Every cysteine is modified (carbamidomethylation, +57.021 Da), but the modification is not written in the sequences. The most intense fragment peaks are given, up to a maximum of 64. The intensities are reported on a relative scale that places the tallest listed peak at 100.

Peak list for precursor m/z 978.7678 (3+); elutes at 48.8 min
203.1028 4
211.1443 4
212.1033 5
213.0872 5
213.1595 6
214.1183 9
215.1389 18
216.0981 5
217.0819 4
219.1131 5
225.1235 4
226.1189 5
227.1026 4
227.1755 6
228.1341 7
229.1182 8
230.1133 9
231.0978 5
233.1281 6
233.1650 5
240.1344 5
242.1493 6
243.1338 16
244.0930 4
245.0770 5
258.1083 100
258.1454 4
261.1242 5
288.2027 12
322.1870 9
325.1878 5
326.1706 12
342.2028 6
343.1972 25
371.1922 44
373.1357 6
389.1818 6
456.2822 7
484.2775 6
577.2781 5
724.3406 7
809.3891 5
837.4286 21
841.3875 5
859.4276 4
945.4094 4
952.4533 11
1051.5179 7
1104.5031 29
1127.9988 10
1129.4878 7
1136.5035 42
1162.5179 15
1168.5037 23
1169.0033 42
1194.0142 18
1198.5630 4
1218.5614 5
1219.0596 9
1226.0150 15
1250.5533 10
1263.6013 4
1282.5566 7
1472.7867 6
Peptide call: GAEIIDPTNYDRM[+15.9949]DEM[+15.9949]VDLFCELR
How sure: fairly confident
Molecular formula: C123H192N32O45S3
Calculated monoisotopic mass: 2933.2881 Da
Error: -2.2 ppm
Intensity explained: 60%
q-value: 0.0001
Species: Roseburia intestinalis
Residues the ladder does not order: G1-E3, P7-E15, C21-E22, L23-R24
Assignments: b3 258.1083; b4 371.1922; y18-CH4SO++ 1136.5035; y18++ iso1 1169.0033; a4 343.1972; y18++ 1168.5037; y6 837.4286; y19-CH4SO++ 1194.0142; y19++ 1226.0150; y2 288.2027; internal-IDP 326.1706; y7 952.4533; y20-CH4SO++ 1250.5533; a3 230.1133; y20++ 1282.5566; a5 456.2822; y5 724.3406; y8 1051.5179; b5 484.2775; internal-IID 342.2028; y4 577.2781; y10-CH4SO 1263.6013; y9 1198.5630

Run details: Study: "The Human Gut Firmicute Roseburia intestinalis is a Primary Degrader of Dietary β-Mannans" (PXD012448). The sample was prepared from Roseburia intestinalis L1-82. Sample conditions: strain: L1-82; genome: PRJNA30005; medium: YCFA with 0.5% glucose; time: mid-exponential phase. Enzyme used for proteolysis: trypsin. The instrument in this experiment was Q Exactive; ions were fragmented by HCD.